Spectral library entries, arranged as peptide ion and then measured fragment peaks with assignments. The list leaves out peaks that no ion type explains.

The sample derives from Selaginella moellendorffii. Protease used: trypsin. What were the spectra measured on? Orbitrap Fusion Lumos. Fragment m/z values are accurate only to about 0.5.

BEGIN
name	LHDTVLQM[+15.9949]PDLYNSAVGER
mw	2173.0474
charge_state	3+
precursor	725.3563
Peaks
460.4|29 <y4>
611.1|100 <y11(2+)>
618.5|32 <y6>
684.4|45 <y12(2+)>
779.3|30 <b13(2+)>
807.6|40 <b7>
895.6|47 <y8>
907.7|63 <b16(2+)>
936.3|32 <b17(2+)>
954.6|62 <b8>
1220.9|73 <y11>
1222.0|43 <y11+i>
END
Match probability: 0.99